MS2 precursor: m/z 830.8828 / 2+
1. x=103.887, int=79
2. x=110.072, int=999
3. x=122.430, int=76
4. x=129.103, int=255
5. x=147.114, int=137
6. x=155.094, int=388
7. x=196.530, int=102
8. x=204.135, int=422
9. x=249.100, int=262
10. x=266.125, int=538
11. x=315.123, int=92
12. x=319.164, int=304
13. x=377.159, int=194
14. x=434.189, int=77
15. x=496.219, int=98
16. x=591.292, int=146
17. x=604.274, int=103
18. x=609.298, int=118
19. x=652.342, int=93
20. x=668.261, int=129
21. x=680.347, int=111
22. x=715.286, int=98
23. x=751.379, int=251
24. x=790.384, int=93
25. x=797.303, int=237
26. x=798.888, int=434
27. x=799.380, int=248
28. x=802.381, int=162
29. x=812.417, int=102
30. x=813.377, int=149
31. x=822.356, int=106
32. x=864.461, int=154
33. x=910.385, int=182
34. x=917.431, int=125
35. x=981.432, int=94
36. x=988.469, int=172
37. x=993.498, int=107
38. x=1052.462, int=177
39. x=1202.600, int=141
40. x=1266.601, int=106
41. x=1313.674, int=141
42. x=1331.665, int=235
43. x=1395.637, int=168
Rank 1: HQETLAAIESM[+15.9949]DN[+0.9840]GK (99%)
PTMs: oxidation on M11 and deamidation on N13 | Formula: C67H109N19O28S | Bonds covered: 12 of 14 | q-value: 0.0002 | Protein's organism: Saccharomyces cerevisiae | Neutral mass: 1659.751 Da
Fragment matches:
| m/z | ion |
|---|---|
| 110.072 | Imm-H |
| 129.103 | y1-H2O |
| 147.114 | y1 |
| 204.135 | y2 |
| 249.100 | b2-NH3 |
| 266.125 | b2 |
| 319.164 | y3 |
| 377.159 | b3-H2O |
| 434.189 | y4 |
| 496.219 | b4 |
| 591.292 | b5-H2O |
| 609.298 | b5 |
| 652.342 | a6 |
| 668.261 | y6 |
| 680.347 | b6 |
| 751.379 | b7 |
| 797.303 | y7 |
| 798.888 | precursor-CH4SO++ |
| 822.356 | precursor-NH3++ |
| 864.461 | b8 |
| 910.385 | y8 |
| 917.431 | y9-CH4SO |
| 981.432 | y9 |
| 988.469 | y10-CH4SO |
| 993.498 | b9 |
| 1052.462 | y10 |
| 1202.600 | y12-CH4SO |
| 1266.601 | y12 |
| 1395.637 | y13 |

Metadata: Sample origin: Saccharomyces cerevisiae. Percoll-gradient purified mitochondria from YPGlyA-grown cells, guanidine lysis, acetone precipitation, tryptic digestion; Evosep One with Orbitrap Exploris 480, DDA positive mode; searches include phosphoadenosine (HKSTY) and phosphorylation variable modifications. Sample details: material: mitochondria; genotype: fmp40 deletion; method: Orbitrap Exploris 480, DDA positive mode. Protease for the digest: trypsin. Peptide fragmentation: HCD.